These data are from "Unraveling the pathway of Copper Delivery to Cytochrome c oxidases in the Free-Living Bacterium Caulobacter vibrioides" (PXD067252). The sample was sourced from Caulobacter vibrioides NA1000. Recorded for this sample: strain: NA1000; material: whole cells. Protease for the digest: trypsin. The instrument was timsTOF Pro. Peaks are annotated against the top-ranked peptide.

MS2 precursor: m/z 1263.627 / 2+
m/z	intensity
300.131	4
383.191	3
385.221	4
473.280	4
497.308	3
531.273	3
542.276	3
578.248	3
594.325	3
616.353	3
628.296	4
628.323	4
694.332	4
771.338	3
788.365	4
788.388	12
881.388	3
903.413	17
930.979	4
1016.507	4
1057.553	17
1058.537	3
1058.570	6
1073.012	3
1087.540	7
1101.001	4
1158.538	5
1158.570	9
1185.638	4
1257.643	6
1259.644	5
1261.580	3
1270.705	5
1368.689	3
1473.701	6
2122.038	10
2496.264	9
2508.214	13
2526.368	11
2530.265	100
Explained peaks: b(5) 497.308; y(5) 578.248; b(6)-H2O 594.325; y(7) 788.388; y(8) 903.413; y(9) 1016.507; y(10) 1087.540; y(11) 1158.570; y(12) 1257.643; b(14) 1368.689
Leading candidate: AQALLDEGDVEGAVAALDPLNDSSR
Est. probability: 0.90
Bonds covered: 8 of 24
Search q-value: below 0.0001
Protein: Inner membrane protein (CCNA_00072, A0A0H3C2N3)
Position in protein: 231-255
Species: Caulobacter vibrioides
Observed mass: 2525.239 Da
Order not fixed by the main ion series: A1-L5, D6-A13, P19-L20, N21-R25